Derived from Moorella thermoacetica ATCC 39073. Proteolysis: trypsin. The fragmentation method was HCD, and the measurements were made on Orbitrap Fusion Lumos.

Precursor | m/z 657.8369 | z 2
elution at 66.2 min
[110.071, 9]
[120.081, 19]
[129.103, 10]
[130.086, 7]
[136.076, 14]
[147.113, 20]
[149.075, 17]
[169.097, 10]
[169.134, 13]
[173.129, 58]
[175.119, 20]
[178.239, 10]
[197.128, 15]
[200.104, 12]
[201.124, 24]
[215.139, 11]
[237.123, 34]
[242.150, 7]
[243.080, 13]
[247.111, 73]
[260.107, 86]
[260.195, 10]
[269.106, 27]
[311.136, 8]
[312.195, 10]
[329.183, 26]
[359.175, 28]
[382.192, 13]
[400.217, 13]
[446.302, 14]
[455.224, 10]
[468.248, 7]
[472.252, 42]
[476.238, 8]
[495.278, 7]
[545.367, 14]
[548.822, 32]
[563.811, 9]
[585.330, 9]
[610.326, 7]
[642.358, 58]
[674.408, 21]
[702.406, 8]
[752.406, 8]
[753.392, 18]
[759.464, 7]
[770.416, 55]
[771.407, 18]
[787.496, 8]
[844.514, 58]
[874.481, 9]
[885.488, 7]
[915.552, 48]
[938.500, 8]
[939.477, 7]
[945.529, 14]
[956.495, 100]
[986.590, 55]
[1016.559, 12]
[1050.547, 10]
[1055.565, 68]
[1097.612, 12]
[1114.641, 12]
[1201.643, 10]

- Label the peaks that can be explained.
  175.119: y1 +R; 472.252: y4 +PAE; 585.330: y5 +L; 642.358: y6 +G; 770.416: y7 +Q; 956.495: y8 +W; 1055.565: y9 +V; 260.107: b2 +MQ; 359.175: b3 +V; 455.224: y4-17; 752.406: y7-18; 753.392: y7-17; 939.477: y8-17; 243.080: b2-17

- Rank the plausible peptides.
  #1 MQVWQGLPAER, 0.99
Looks chimeric with: SLQAAGLEVSVIK [z=2] - 147.113: y1; 201.124: b2; 260.195: y2; 329.183: b3; 400.217: b4; 545.367: y5; 674.408: y6; 787.496: y7; 844.514: y8; 915.552: y9; 986.590: y10; 1114.641: y11